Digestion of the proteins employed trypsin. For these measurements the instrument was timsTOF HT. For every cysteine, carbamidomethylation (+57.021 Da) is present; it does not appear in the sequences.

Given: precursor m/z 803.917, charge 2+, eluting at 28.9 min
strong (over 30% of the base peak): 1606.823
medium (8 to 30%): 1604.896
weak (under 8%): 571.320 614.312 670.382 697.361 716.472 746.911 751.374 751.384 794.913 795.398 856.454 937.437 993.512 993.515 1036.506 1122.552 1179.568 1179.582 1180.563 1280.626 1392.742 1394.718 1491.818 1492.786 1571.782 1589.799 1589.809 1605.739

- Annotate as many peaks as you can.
  * 571.32 = y5
* 614.31 = b6
* 670.38 = y6
* 697.36 = y13 2+
* 751.37 = b7
* 794.91 = precursor-H2O 2+
* 795.40 = precursor-NH3 2+
* 856.45 = y8
* 937.44 = b9
* 993.51 = y9
* 1036.51 = b10
* 1122.55 = y10
* 1179.58 = y11
* 1280.63 = y12
* 1492.79 = y14
* 1606.82 = precursor

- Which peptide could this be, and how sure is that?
  1) NVLTGEHGEVPAVQ[+0.9840]R: 0.95

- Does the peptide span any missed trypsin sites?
  No.